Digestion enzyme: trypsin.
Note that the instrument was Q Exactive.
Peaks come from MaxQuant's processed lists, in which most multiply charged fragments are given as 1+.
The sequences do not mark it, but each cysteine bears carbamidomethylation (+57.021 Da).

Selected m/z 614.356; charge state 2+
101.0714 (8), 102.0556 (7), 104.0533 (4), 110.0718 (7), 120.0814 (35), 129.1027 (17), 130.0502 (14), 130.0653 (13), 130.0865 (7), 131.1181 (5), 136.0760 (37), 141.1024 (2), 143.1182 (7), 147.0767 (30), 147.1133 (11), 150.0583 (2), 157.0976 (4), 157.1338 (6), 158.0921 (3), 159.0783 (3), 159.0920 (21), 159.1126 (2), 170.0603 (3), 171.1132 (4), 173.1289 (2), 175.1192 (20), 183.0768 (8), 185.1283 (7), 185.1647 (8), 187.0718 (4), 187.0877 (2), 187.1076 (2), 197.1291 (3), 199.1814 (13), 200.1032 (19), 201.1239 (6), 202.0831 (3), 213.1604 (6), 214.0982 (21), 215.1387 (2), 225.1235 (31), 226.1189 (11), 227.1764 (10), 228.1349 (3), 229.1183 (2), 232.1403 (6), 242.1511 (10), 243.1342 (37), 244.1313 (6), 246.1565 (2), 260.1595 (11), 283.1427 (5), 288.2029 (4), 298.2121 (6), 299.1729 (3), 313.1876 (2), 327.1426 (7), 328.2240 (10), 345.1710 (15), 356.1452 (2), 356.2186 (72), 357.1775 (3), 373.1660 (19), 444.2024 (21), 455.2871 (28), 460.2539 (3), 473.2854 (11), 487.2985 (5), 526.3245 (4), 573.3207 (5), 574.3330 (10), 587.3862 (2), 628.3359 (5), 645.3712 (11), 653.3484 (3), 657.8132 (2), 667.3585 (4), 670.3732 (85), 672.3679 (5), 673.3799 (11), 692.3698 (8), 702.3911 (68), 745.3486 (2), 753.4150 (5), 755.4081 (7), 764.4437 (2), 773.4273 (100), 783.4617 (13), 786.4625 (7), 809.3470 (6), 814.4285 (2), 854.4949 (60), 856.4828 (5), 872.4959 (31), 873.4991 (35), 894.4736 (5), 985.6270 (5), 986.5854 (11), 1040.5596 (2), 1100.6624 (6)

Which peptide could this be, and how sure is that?
1) [+42.0106]-SLLVAGATGAIGR | confident

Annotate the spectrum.
a1 102.0556, b1 130.0502, int(VA-CO) 143.1182, int(AI-CO) 157.1338, y1-NH3 158.0921, int(TG) 159.0783, int(VA) 171.1132, y1 175.1192, int(AI) 185.1283, int(LV-CO) 185.1647, int(LL-CO) 199.1814, int(AGA) 200.1032, int(LV) 213.1604, a2 215.1387, b2-H2O 225.1235, int(LL) 227.1764, int(VAG) 228.1349, y2 232.1403, int(GAI) 242.1511, b2 243.1342, int(VAGA) 299.1729, a3 328.2240, b3 356.2186, b4 455.2871, y5 473.2854, b5 526.3245, y6 574.3330, y7-NH3 628.3359, y7 645.3712, y8 702.3911, y9 773.4273, y10 872.4959

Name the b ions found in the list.
b1, b2, b3, b4 and b5.